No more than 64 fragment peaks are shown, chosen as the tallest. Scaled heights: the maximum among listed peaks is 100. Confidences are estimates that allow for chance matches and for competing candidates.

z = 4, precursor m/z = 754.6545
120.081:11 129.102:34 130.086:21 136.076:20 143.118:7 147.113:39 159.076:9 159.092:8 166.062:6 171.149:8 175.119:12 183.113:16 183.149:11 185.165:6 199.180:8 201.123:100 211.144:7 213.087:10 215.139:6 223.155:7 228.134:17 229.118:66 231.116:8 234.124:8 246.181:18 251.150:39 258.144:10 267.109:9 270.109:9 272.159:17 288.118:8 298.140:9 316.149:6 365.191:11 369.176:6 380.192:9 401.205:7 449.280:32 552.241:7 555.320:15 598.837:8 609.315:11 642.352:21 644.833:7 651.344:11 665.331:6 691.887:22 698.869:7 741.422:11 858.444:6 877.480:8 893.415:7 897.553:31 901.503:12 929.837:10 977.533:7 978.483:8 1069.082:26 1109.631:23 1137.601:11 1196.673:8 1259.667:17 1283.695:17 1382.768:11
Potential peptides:
1) VESALIEHPSIAESAVVSSPDPIRGEVVK 0.90
Molecular formula: C132H219N35O45
Calculated monoisotopic mass: 3014.5924 Da
Backbone bonds with an ion: 12 of 28
Taxon: Mus musculus
Precursor neutral mass: 3014.589 Da
Labelled peaks: 129.10 (y1-H2O), 130.09 (y1-NH3), 147.11 (y1), 159.08 (int(SA)), 183.15 (int(PI-CO)), 201.12 (a2), 211.14 (int(PI)), 213.09 (int(PD)), 229.12 (b2), 246.18 (y2), 258.14 (int(SAV)), 267.11 (int(EH)), 270.11 (int(ESA-H2O)), 272.16 (int(SAL)), 288.12 (int(ESA)), 298.14 (b3-H2O), 316.15 (b3), 369.18 (b4-H2O), 380.19 (int(IEH)), 401.21 (int(ESAL)), 449.28 (y8++), 555.32 (y10++), 598.84 (y11++), 642.35 (y12++), 691.89 (y13++), 741.42 (y14++), 897.55 (y8), 929.84 (y27+++), 1069.08 (y21++), 1109.63 (y10), 1137.60 (y22++), 1196.67 (y11), 1283.70 (y12), 1382.77 (y13)

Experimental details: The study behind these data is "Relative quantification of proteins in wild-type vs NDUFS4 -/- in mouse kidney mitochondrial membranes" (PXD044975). The biological material was derived from Mus musculus. Experimental condition: material: kidney mitochondrial membranes; genotype: wild type; health: healthy; time: age 4-5 weeks. The protein sample was treated with trypsin for digestion. Note that the data were acquired on Q Exactive HF with HCD fragmentation.